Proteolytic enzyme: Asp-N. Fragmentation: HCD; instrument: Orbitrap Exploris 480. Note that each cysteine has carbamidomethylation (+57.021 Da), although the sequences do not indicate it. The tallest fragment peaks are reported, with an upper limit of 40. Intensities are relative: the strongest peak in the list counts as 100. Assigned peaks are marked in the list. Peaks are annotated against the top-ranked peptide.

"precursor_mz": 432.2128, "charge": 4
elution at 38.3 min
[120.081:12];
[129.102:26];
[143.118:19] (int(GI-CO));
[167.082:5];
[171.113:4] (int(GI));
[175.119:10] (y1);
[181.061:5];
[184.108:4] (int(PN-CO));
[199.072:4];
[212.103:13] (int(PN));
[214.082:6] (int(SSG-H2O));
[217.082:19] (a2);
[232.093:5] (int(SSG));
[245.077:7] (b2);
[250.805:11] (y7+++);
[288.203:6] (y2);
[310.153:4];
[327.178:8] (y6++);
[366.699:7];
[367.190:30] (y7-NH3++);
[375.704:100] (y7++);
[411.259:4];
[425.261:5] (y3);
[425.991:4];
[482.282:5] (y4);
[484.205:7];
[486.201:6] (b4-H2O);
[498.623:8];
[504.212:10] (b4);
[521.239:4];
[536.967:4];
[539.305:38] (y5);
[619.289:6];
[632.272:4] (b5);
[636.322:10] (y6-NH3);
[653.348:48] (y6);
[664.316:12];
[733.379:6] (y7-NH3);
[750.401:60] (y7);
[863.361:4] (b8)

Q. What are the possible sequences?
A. DEKMQSSGIPNGGHIR
Chance of being right: 99%

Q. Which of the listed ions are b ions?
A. b2, b4, b5 and b8.

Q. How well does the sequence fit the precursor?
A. Calculated m/z 432.2139 implies an error of -2.5 ppm.